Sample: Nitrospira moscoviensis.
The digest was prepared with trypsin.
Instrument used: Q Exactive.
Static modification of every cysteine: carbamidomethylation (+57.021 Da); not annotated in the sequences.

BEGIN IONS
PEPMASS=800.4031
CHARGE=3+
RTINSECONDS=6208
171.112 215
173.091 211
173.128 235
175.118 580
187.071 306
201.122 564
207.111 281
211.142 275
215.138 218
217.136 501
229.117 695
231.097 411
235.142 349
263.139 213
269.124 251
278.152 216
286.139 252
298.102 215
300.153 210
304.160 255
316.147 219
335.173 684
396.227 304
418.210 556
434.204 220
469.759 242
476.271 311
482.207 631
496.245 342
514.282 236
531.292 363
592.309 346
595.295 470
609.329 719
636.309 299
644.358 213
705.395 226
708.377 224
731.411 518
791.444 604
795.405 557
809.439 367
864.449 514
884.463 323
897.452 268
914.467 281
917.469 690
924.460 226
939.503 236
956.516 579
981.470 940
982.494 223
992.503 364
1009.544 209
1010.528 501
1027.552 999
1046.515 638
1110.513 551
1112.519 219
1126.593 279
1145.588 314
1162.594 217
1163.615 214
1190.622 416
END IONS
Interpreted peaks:
278.152  y2 +MK
335.173  y3 +G
482.207  y4 +M[+15.9949]
595.295  y5 +L
708.377  y6 +L
795.405  y7 +S
924.460  y8 +E
981.470  y9 +G
1110.513  y10 +E
211.142  b2 +LP
609.329  b6
809.439  b8 +IS
956.516  b9 +F
1027.552  b10 +A
1190.622  b11 +Y
418.210  y4-CH4SO
531.292  y5-CH4SO
731.411  y7-CH4SO
917.469  y9-CH4SO
1046.515  y10-CH4SO
1145.588  y11-CH4SO
592.309  b6-NH3
705.395  b7-NH3
791.444  b8-H2O
939.503  b9-NH3
1009.544  b10-H2O
1010.528  b10-NH3
173.128  int(IS-CO)
187.071  int(EG)
201.122  int(IS)
235.142  int(YV-CO)
263.139  int(YV)
269.124  int(PGN)
286.139  int(VEG)
496.245  int(PGNLN)
Top candidate: LPGNLNISFAYVEGESLLM[+15.9949]GMK
Conf.: 98%
PTMs: oxidation on M19; Chemical formula: C107H171N25O33S2; Calculated monoisotopic mass: 2398.1913 Da; Matched intensity: 64%; Backbone bonds with an ion: 15 of 21; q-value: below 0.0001; Precursor neutral mass: 2398.187 Da; Order not shown by the fragments: L1-P2, G3-N6, I7-S8, M21-K22
Looks chimeric with: LDEVKDALLEIGIQGMTVTEVK (3+), giving b2 229.117, y4 476.271, y8 864.449, b8 884.463, y9 992.503, b10 1126.593